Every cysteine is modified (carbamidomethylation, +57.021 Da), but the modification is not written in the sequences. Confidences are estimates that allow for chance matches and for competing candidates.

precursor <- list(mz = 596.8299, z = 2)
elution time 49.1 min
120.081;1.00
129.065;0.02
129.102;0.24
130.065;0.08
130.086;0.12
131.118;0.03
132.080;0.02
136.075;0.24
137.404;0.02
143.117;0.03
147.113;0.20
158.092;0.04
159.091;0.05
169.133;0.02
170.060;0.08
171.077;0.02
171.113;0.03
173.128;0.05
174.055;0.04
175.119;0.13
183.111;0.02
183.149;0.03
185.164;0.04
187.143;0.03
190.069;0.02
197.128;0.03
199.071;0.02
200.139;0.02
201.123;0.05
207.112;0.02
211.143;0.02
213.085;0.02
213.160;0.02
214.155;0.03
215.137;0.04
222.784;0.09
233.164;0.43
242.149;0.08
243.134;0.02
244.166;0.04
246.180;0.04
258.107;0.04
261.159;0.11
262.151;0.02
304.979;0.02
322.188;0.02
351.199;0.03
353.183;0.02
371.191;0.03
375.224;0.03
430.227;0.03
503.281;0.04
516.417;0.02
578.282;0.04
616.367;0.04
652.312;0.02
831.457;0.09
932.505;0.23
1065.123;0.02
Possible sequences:
1. FLTSQLQEVK - almost certain, 99%
Modifications: none
Monoisotopic mass: 1191.6499 Da
Error: -3.9 ppm
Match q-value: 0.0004
Taxon: Mus musculus
Precursor neutral mass: 1191.645 Da
Residues whose order the peaks leave open: F1-L2, S4-Q5
Annotated peaks: y1 +K = 147.113, y2 +V = 246.180, y3 +E = 375.224, y4 +Q = 503.281, y5 +L = 616.367, y7 +SQ = 831.457, y8 +T = 932.505, b2 +FL = 261.159, y1-H2O = 129.102, y1-NH3 = 130.086, a2 = 233.164, internal LT-CO = 187.143, internal LT-H2O = 197.128, internal QL-CO = 214.155, internal LT = 215.137, internal QL = 242.149, internal QE = 258.107, internal LQE-H2O = 353.183, internal LQE = 371.191, internal LTSQ = 430.227, immonium F = 120.081

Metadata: The biological source of the sample is Mus musculus. Recorded for this sample: material: male germ cells; fraction: fraction 3. Proteins were subjected to digestion with trypsin. Peptides were fragmented with HCD and the spectra were recorded on Q Exactive HF.